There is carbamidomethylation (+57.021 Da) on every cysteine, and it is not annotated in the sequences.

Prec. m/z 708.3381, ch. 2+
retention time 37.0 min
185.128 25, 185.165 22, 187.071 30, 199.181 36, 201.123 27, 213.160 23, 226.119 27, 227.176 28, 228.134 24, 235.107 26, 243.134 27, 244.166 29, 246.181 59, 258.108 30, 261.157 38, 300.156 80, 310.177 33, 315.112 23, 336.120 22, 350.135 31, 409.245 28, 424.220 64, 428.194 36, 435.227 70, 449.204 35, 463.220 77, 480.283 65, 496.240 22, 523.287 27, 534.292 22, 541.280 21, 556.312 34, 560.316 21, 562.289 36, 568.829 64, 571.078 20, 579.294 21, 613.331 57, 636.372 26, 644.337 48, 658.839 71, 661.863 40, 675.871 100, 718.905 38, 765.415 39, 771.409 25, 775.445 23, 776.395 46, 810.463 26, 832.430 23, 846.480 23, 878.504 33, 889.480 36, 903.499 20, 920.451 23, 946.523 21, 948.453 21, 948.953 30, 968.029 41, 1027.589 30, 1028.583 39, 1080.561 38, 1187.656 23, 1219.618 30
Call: GDYSDIEIVYNK
Certainty: 90%
PTMs: none
Formula: C63H94N14O23
Calculated mass: 1414.6616 Da
Precursor error: +0.0 ppm
Intensity explained: 13%
Backbone bonds with an ion: 7 of 11
From protein: ATP synthase subunit gamma (CTHT_0057740, G0SCM3)
Residues: 177-188
Peptide ends: one end was not made by the enzyme
Stretches of unproven order: G1-Y3, S4-D5, N11-K12
Peak assignments:
- y2, 261.157
- y3, 424.220
- y4, 523.287
- y5, 636.372
- y6, 765.415
- y7, 878.504
- y9, 1080.561
- b3, 336.120

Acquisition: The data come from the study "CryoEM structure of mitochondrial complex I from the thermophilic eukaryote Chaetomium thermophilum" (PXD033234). In terms of species, the sample is from Thermochaetoides thermophila. Proteolytic enzyme: trypsin. Spectra were recorded on Orbitrap Fusion Lumos using HCD fragmentation.